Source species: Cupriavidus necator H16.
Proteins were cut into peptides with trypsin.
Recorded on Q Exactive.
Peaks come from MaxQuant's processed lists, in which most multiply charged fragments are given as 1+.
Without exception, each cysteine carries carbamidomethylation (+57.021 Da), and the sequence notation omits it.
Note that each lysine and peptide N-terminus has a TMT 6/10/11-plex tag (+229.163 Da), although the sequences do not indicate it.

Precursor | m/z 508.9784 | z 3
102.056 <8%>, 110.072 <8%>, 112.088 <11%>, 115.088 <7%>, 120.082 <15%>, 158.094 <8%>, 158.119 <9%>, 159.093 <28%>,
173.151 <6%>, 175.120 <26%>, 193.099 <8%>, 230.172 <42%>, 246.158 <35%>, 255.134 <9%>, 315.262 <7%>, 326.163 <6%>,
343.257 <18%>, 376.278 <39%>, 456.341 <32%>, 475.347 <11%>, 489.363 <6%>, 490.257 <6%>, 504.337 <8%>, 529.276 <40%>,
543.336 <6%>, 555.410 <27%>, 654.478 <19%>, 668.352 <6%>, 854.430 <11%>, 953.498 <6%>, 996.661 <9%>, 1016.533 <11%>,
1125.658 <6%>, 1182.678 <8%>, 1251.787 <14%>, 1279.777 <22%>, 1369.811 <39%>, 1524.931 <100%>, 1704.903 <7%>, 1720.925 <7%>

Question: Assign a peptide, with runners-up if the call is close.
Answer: LLVVWRPGEAR, 0.99

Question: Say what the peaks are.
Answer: 175.120 (y1), 246.158 (y2), 529.276 (y5), 1182.678 (y10), 343.257 (b1), 456.341 (b2), 555.410 (b3), 654.478 (b4), 996.661 (b6), 1279.777 (b9), 158.094 (y1-NH3), 668.352 (y6-NH3), 854.430 (y7-NH3), 953.498 (y8-NH3), 315.262 (a1), 1251.787 (a9), 1524.931 (precursor), 102.056 (immonium E), 112.088 (immonium R-NH3), 159.093 (immonium W), 230.172 (intact tag)

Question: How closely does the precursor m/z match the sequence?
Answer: Calculated m/z 508.9786 implies an error of -0.4 ppm.

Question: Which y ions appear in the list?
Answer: y1, y2, y5 and y10.

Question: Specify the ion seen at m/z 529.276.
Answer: m/z 529.276: y5, the last 5 residues (PGEAR), charge 1+.